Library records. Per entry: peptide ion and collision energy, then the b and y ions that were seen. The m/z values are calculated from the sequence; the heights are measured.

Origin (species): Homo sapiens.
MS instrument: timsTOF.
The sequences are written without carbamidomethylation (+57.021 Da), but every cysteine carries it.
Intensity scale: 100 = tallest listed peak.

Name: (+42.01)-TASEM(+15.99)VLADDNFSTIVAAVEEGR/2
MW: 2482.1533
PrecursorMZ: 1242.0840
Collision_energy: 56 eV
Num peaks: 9
361.1830 100 y3
490.2256 48 y4
589.2940 51 y5
660.3311 22 y6
731.3682 49 y7
830.4366 55 y8
1044.5684 64 y10
1131.6005 15 y11
1392.7118 37 y13

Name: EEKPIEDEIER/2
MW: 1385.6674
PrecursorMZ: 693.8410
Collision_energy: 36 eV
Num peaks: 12
259.0925 37 b2
387.1874 74 b3
484.2402 30 b4
546.2882 28 y4
661.3151 25 y5
726.3668 36 b6
790.3577 28 y6
841.3938 25 b7
903.4418 17 y7
970.4364 41 b8
1000.4946 100 y8
1128.5895 20 y9

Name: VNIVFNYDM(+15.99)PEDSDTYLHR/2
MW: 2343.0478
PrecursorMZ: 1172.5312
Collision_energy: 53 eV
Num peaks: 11
312.1779 81 y2
425.2619 56 y3
573.3395 36 b5
689.3729 34 y5
850.4457 100 b7
891.4319 43 y7
965.4727 21 b8
1006.4589 7 y8
1112.5081 24 b9
1232.5542 51 y10
1453.6304 96 b12

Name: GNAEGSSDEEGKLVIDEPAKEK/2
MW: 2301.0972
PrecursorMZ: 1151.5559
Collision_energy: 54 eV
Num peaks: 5
572.3402 100 y5
701.3828 52 y6
816.4098 53 y7
1028.5623 44 y9
1161.4655 61 b12

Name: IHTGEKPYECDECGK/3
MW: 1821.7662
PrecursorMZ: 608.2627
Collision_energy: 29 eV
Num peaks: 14
251.1503 80 b2
463.7402 79 b8++
493.2075 90 y4
528.2615 95 b9++
665.7903 26 b11++
666.3569 24 b6
736.2950 100 y12++
768.2651 92 y6
786.8189 91 y13++
838.8376 100 b14++
855.3483 85 y14++
897.3077 71 y7
1157.4238 86 y9
1414.5614 10 y11

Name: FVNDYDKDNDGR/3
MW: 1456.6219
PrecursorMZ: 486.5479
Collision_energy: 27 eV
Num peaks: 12
232.1404 52 y2
347.1674 31 y3
410.1832 63 y7++
461.2103 57 y4
491.7149 50 y8++
549.2283 91 y9++
576.2372 100 y5
606.2498 81 y10++
655.7840 37 y11++
704.3322 37 y6
819.3591 60 y7
982.4225 26 y8

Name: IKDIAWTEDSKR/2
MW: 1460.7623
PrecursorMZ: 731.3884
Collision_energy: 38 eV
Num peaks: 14
357.2133 41 b3
390.2459 46 y3
470.2973 43 b4
505.2729 100 y4
541.3344 46 b5
634.3155 29 y5
727.4138 18 b6
735.3632 36 y6
921.4424 60 y7
992.4796 86 y8
1072.5310 5 b9
1105.5636 39 y9
1220.5906 33 y10
1348.6855 5 y11

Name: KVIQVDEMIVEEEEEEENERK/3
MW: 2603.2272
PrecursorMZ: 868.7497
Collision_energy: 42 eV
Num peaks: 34
432.2565 69 y3
469.3133 41 b4
528.7916 80 b9++
531.7385 87 y8++
546.2994 65 y4
568.3817 21 b5
596.2598 76 y9++
642.8470 46 b11++
660.7811 57 y10++
675.3420 97 y5
683.4086 50 b6
707.3683 83 b12++
725.3024 59 y11++
774.8366 70 y12++
804.3846 93 y6
812.4512 37 b7
831.3787 95 y13++
836.4109 62 b14++
933.4272 35 y7
943.4918 73 b8
961.4202 39 y15++
1018.9337 51 y16++
1056.5758 41 b9
1062.4698 79 y8
1068.4679 56 y17++
1132.4972 48 y18++
1155.6442 7 b10
1189.0392 57 y19++
1191.5125 46 y9
1229.5681 26 b20++
1238.5734 48 y20++
1320.5551 33 y10
1449.5975 100 y11
1548.6660 35 y12

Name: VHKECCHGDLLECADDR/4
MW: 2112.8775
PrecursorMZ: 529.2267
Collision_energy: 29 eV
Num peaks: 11
237.1346 30 b2
290.1459 34 y2
405.1729 37 y3
476.1998 43 b7++
476.2100 81 y4
494.2722 100 b4
562.2240 65 b9++
618.7661 87 b10++
636.2406 33 y5
675.3081 61 b11++
765.2832 49 y6

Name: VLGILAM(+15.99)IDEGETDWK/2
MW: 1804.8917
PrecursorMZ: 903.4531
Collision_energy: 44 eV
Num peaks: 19
213.1598 100 b2
270.1812 34 b3
333.1921 49 y2
383.2653 68 b4
448.2191 52 y3
496.3493 42 b5
549.2667 36 y4
567.3865 55 b6
714.4219 18 b7
735.3308 22 y6
827.5059 64 b8
864.3734 38 y7
942.5329 26 b9
979.4003 50 y8
1071.5754 50 b10
1092.4844 42 y9
1239.5198 37 y10
1310.5569 21 y11
1423.6410 20 y12

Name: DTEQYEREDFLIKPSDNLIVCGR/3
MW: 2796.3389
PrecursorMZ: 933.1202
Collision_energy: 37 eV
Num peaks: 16
565.7848 68 y10++
629.8323 99 y11++
657.2676 65 b10++
686.3743 85 y12++
831.4506 48 y7
834.3992 32 b13++
983.9551 57 b16++
1033.5095 76 y9
1040.9766 82 b17++
1097.5186 64 b18++
1130.5623 65 y10
1203.5948 100 b20++
1258.6572 38 y11
1313.5281 65 b10
1426.6121 38 b11
1539.6962 27 b12

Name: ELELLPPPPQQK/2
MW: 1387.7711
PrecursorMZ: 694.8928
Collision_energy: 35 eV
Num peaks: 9
372.1765 47 b3
485.2606 100 b4
597.3355 52 y5
598.3447 70 b5
694.3882 50 y6
695.3974 60 b6
791.4410 80 y7
792.4502 100 b7
904.5251 47 y8

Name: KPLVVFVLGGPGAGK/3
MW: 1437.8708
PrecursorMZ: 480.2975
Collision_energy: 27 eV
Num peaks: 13
275.1714 32 y3
332.1928 29 y4
339.2391 54 b3
429.2456 27 y5
438.3075 43 b4
486.2671 27 y6
537.3759 35 b5
543.2885 100 y7
656.3726 39 y8
684.4443 43 b6
755.4410 39 y9
783.5127 39 b7
902.5095 26 y10

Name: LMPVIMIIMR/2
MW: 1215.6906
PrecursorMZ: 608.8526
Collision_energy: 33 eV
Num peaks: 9
245.1318 76 b2
441.2530 41 b4
532.3276 45 y4
554.3371 36 b5
663.3680 85 y5
685.3776 47 b6
776.4521 100 y6
875.5205 53 y7
972.5733 88 y8